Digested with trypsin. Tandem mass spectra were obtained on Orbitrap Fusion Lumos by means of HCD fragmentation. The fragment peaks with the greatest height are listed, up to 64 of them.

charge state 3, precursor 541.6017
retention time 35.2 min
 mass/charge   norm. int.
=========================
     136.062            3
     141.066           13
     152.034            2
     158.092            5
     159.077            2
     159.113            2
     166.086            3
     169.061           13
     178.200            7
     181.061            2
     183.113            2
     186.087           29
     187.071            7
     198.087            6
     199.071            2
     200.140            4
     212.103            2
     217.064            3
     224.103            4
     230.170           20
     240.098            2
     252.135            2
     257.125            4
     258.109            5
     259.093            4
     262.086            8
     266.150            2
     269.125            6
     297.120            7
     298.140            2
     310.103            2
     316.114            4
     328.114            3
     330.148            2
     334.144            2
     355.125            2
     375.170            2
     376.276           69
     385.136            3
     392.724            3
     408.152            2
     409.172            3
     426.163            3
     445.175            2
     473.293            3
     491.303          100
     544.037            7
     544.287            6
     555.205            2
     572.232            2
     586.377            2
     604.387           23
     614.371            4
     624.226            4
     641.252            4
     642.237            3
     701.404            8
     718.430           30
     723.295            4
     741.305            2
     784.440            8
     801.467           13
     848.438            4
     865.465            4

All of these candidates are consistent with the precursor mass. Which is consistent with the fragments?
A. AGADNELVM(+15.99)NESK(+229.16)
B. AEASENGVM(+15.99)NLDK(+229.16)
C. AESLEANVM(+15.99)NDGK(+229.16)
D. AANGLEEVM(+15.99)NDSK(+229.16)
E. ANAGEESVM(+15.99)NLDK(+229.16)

E (ANAGEESVM(+15.99)NLDK(+229.16)). Matched b and y ion counts: 1 for A, 5 for B, 1 for C, 2 for D and 8 for E.

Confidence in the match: confident, 99%
Marked peaks: 158.092 a2, 159.077 int. GE-28, 169.061 b2-17, 186.087 b2, 187.071 int. GE, 230.170 whole tag, 240.098 b3-17, 257.125 b3, 258.109 int. AGE, 259.093 int. EE, 262.086 int. M(+15.99)N, 297.120 b4-17, 316.114 int. GEE, 334.144 int. SVM(+15.99), 375.170 int. M(+15.99)NL, 376.276 y1, 426.163 b5-17, 473.293 y2-18, 491.303 y2, 555.205 b6-17, 572.232 b6, 586.377 y3-18, 604.387 y3, 641.252 b7-18, 642.237 b7-17, 701.404 y4-17, 718.430 y4, 741.305 b8-17, 801.467 y5-64, 848.438 y5-17, 865.465 y5